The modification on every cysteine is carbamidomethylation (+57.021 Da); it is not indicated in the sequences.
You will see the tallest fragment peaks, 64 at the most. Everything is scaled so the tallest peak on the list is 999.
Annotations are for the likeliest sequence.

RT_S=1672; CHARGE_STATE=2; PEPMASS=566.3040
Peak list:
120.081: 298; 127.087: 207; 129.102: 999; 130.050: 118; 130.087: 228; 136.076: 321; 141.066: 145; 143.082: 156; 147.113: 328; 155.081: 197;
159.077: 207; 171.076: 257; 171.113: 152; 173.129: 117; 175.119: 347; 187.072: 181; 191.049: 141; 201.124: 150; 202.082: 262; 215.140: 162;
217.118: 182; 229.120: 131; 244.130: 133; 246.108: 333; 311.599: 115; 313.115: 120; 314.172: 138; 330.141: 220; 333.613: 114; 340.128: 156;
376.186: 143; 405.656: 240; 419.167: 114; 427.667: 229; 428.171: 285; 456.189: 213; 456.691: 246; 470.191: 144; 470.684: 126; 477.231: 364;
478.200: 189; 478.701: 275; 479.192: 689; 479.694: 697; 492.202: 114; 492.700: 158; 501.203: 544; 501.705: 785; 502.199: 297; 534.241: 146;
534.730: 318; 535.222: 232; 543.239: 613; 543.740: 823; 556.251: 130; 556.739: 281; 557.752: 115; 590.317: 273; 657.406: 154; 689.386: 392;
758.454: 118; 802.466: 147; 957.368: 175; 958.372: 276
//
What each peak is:
  147.113 y1
  376.186 y3
  477.231 y4
  590.317 y5
  689.386 y6
  802.466 y7
  202.082 b2
  330.141 b3
  129.102 y1-H2O
  130.087 y1-NH3
  244.130 y2-H2O
  313.115 b3-NH3
Proposed peptides: {"SNQIVITNDK": "very high"}
Calculated mass: 1130.5932 Da; Error: +0.3 ppm; Matched intensity: 22%; Bonds covered: 7 of 9; Neutral mass: 1130.593 Da

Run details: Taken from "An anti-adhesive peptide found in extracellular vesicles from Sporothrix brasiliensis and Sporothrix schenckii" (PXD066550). Sampled organism(s): Sporothrix sp. EVs lyophilized, bead-lysed in 8 M urea, reduced (DTT), alkylated (iodoacetamide), trypsin-digested, stage-tip desalted; nanoLC C18 90-min gradient on Orbitrap Exploris 480, DDA with HCD. The proteins underwent trypsin digestion. Peptides were fragmented with HCD and the spectra were recorded on Orbitrap Exploris 480.